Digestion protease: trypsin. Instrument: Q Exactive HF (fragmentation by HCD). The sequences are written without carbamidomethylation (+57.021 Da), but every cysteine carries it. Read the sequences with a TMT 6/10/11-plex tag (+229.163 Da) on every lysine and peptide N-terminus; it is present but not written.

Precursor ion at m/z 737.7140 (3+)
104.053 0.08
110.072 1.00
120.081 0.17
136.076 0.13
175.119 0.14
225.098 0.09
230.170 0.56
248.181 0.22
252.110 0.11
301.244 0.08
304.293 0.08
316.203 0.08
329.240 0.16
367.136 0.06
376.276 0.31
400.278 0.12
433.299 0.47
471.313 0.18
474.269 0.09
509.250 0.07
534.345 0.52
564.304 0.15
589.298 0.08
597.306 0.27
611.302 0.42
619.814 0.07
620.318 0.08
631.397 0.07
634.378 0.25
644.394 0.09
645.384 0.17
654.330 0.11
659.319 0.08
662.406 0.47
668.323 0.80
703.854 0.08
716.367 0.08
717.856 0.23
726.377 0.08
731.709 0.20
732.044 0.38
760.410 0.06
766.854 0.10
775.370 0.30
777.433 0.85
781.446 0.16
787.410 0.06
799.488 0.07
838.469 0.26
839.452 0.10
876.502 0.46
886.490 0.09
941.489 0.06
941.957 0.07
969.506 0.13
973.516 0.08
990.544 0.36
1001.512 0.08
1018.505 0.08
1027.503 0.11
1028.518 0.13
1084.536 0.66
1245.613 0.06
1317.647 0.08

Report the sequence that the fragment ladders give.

The precursor appears at m/z 737.7140 with charge 3+; its neutral mass is 2210.120 Da.

y series, read from the C-terminus, starting from water plus a proton (19.018):
y1 376.276: +357.258 = K(+229.16)
y2 433.299: +57.023 = G
y3 534.345: +101.046 = T
y4 662.406: +128.061 = Q
y5 777.433: +115.027 = D
y6 876.502: +99.069 = V
y7 990.544: +114.042 = N
Step from the final y ion to the whole peptide (MH+): 1220.58 = an open gap

b ladder as read from the N-terminus, with a proton (1.007) as the base:
b1 329.240: +328.233 = V with the terminal +229.16
b2 400.278: +71.038 = A
b3 471.313: +71.035 = A
b4 634.378: +163.065 = Y
b5 781.446: +147.068 = F
b6 838.469: +57.023 = G
b7 969.506: +131.037 = M
b8 1084.536: +115.030 = D

Between the cleavages of b 1084.536 and y 990.544, by the precursor mass: 137.05 = H

The spectrum matches VAAYFGMDHNVDQTGK, whose calculated mass is 2210.120 Da.

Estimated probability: 0.99
Peak assignments:
104.053: imm M
110.072: imm H
120.081: imm F
136.076: imm Y
230.170: cleaved tag
252.110: internal HN
301.244: a1
329.240: b1
367.136: internal DHN
376.276: y1
400.278: b2
433.299: y2
471.313: b3
534.345: y3
564.304: y8^2
611.302: b9^2
634.378: b4
644.394: y4-H2O
645.384: y4-NH3
659.319: b10-H2O^2
662.406: y4
668.323: b10^2
717.856: b11^2
731.709: prec-H2O^3
732.044: prec-NH3^3
760.410: y5-NH3
766.854: b12-NH3^2
775.370: b12^2
777.433: y5
781.446: b5
838.469: b6
876.502: y6
941.957: y15^2
969.506: b7
973.516: y7-NH3
990.544: y7
1084.536: b8